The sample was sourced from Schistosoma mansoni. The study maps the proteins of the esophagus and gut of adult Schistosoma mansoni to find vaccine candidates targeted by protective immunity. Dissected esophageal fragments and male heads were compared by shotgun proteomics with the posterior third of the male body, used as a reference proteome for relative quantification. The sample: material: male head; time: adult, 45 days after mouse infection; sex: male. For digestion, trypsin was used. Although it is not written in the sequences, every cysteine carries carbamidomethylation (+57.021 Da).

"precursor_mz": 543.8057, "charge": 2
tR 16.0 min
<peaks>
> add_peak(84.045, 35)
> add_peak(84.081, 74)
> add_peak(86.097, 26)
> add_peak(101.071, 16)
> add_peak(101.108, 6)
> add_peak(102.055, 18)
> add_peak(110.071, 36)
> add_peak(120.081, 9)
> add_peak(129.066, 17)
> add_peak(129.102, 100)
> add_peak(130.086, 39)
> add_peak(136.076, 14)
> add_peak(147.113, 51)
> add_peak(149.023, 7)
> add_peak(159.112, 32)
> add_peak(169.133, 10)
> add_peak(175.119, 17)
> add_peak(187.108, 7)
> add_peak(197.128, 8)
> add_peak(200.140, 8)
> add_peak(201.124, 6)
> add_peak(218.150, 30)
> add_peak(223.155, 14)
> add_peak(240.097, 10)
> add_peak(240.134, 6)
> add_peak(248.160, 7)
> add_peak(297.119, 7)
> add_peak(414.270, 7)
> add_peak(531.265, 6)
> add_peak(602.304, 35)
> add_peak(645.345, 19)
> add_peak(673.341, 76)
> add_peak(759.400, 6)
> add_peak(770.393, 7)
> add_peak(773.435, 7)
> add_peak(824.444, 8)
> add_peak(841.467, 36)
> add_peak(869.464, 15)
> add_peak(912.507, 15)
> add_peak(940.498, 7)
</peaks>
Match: RPYNAAPVAK, near certain, 99%
Chemical formula: C49H79N15O13 | Theoretical neutral mass: 1085.5982 Da | Error: -1.2 ppm | Explained intensity: 65% | Bonds covered: 6 of 9 | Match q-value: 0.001 | Source protein: Putative p30 dbc protein (G4VSY1)
Fragment matches:
mz,ion
129.10,y1-H2O
673.34,b6
84.08,imm. K-NH3
147.11,y1
130.09,y1-NH3
841.47,a8
602.30,b5
218.15,y2
645.35,a6
869.46,b8
912.51,a9
136.08,imm. Y
200.14,y2-H2O
940.50,b9
770.39,b7
414.27,y4
240.13,internal AAP
531.27,b4
201.12,y2-NH3
101.11,imm. K